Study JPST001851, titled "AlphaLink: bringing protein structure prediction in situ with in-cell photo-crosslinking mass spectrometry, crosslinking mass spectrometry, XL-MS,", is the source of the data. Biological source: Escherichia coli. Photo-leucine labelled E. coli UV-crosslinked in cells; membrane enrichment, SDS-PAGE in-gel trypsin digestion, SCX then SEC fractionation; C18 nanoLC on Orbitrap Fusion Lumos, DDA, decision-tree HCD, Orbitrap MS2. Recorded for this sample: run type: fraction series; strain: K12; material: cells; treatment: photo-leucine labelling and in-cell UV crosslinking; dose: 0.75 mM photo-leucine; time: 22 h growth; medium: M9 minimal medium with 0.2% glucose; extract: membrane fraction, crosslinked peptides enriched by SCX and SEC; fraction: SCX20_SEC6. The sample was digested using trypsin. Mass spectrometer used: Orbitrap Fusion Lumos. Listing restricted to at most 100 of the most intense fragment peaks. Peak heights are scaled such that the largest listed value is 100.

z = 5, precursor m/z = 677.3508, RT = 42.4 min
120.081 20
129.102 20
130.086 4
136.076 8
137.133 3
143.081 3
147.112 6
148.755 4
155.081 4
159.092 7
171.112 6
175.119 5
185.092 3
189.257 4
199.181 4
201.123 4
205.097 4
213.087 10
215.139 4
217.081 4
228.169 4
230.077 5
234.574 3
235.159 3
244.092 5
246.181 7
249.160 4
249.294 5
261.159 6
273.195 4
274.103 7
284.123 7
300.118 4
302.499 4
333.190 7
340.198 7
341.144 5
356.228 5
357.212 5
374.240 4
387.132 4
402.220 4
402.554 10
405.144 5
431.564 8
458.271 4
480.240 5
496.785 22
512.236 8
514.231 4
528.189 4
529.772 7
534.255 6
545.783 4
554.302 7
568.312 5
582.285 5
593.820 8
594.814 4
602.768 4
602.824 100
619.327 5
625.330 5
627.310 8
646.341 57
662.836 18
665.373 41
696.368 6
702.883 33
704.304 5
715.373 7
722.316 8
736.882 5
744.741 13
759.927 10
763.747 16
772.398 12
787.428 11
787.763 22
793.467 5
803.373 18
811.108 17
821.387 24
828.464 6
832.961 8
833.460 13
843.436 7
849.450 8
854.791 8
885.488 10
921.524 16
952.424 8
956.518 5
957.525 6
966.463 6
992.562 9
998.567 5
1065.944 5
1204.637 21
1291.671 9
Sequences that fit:
1. FGISEGMVMAAGPGGKDIFLLSPDAGAKPGHQVK (99%)
PTMs: none | Formula: C151H240N40O44S2 | Monoisotopic mass: 3381.7214 Da | Error: -1.1 ppm | Backbone bonds with an ion: 21 of 33 | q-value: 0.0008 | Protein's organism: Escherichia coli | Measured neutral mass: 3381.718 Da | Stretches of unproven order: F1-G2, I3-E5, G6-M7, P13-D17, F19-L20, G26-A27, P29-H31
Fragment ions: 120.081 is imm F; 129.102 is y1-H2O+; 130.086 is y1-NH3+; 143.081 is int(AA); 147.112 is y1+; 155.081 is int(GP); 171.112 is int(GI); 185.092 is int(SP); 201.123 is int(IS); 205.097 is b2+; 213.087 is int(PD); 217.081 is int(SE); 228.169 is y2-H2O+; 244.092 is int(DAG); 246.181 is y2+; 261.159 is int(IF); 274.103 is int(SEG); 284.123 is int(PDA); 300.118 is int(SPD); 333.190 is y6++; 340.198 is int(PGGK); 341.144 is int(PDAG); 356.228 is y3-H2O+; 357.212 is y3-NH3+; 374.240 is y3+; 402.220 is y12+++; 405.144 is int(SEGM); 496.785 is y10++; 534.255 is b5+; 545.783 is y11-NH3++; 554.302 is y11++; 568.312 is int(PGGKDI); 593.820 is y12-H2O++; 602.824 is y12++; 646.341 is y13++; 665.373 is y6+; 702.883 is y14++; 704.304 is b7-H2O+; 722.316 is b7+; 744.741 is y22+++; 763.747 is y23+++; 787.428 is y24+++; 787.763 is y24+++ isotope; 793.467 is y7+; 803.373 is b17++; 811.108 is y25+++; 821.387 is b8+; 832.961 is y16++; 833.460 is y16++ isotope; 854.791 is y26+++; 921.524 is y9+; 952.424 is b9+; 992.562 is y10+; 1204.637 is y12+; 1291.671 is y13+